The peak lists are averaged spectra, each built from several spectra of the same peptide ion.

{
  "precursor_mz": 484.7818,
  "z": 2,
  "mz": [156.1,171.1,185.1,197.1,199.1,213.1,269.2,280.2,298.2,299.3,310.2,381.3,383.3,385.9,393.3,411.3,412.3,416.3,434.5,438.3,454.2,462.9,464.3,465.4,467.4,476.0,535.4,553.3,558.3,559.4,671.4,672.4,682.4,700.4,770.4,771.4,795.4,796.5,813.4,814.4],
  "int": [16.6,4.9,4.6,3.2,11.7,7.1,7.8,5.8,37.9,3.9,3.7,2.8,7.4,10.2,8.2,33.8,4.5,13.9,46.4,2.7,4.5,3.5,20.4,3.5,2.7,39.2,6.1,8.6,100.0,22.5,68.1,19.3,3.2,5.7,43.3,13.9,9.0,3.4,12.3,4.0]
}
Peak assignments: 558.3 [y5+]; 671.4 [y6+]; 434.5 [y8++]; 770.4 [y7+]; 476.0 [p-H2O++]; 298.2 [b3+]; 411.3 [b4+]; 559.4 [y5+ M+1]; 464.3 [b5-H2O+]; 672.4 [y6+ M+1]; 156.1 [y1+]; 416.3 [y3+]; 771.4 [y7+ M+1]; 813.4 [b8+]; 199.1 [b2+]; 385.9 [y7++]; 795.4 [b8-H2O+]; 553.3 [b6+]; 393.3 [b4-H2O+]; 269.2 [y2+]; 383.3 [a4+]; 535.4 [b6-H2O+]; 280.2 [b3-H2O+]; 700.4 [b7+]; 171.1 [a2+]; 412.3 [b4+ M+1]; 814.4 [b8+ M+1]; 465.4 [b5-H2O+ M+1]; 682.4 [b7-H2O+]
Possible peptides:
1. TPVLAAFLH (confident)
Molecular formula: C47H73N11O11
Intensity explained: 93%
Source protein: Vitellogenin-2 (VTG2, P02845)
Organism: Gallus gallus
Order taken from the database: none

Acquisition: Species of origin: Gallus gallus. Fragmented using CID. Fragment tolerance: 0.5 m/z.